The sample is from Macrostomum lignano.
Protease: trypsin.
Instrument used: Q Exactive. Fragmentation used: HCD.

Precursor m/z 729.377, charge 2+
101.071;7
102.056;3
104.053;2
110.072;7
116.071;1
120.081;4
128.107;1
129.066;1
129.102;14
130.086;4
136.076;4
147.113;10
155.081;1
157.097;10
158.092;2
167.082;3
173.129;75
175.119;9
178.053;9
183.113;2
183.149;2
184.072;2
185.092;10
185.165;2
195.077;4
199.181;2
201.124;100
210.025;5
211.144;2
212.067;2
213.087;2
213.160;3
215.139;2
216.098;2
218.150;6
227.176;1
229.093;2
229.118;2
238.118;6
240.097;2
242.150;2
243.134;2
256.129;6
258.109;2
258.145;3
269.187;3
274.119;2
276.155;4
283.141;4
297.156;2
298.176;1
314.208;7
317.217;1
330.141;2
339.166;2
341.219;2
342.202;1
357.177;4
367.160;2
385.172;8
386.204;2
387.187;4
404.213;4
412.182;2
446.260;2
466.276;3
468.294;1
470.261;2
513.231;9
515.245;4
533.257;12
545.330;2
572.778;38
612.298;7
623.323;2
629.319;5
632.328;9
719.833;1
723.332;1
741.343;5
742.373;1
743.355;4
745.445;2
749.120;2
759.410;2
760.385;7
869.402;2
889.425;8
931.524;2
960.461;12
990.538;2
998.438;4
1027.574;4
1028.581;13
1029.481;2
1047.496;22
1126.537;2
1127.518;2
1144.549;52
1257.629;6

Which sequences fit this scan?
TVLPSAEQVEQEK
Probability correct: 99%

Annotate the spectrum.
{"147.113": "y1", "276.155": "y2", "404.213": "y3", "533.257": "y4", "632.328": "y5", "760.385": "y6", "889.425": "y7", "960.461": "y8", "1047.496": "y9", "1144.549": "y10", "572.778": "y10(2+)", "1257.629": "y11", "629.319": "y11(2+)", "201.124": "b2", "314.208": "b3", "129.102": "y1-H2O", "130.086": "y1-NH3", "258.145": "y2-H2O", "386.204": "y3-H2O", "387.187": "y3-NH3", "515.245": "y4-H2O", "742.373": "y6-H2O", "743.355": "y6-NH3", "1029.481": "y9-H2O", "1126.537": "y10-H2O", "1127.518": "y10-NH3", "183.113": "b2-H2O", "173.129": "a2", "157.097": "internal PS-CO", "167.082": "internal PS-H2O", "183.149": "internal LP-CO", "185.092": "internal PS", "185.165": "internal VL-CO", "211.144": "internal LP", "213.160": "internal VL", "229.118": "internal VE", "238.118": "internal PSA-H2O", "240.097": "internal EQ-H2O", "256.129": "internal PSA", "258.109": "internal EQ", "298.176": "internal LPS", "339.166": "internal EQV-H2O", "357.177": "internal EQV", "385.172": "internal PSAE", "513.231": "internal PSAEQ", "612.298": "internal PSAEQV", "101.071": "immonium Q", "102.056": "immonium E"}

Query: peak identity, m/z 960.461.
mz=960.461; ion=y8; description=the last 8 residues (AEQVEQEK), charge 1+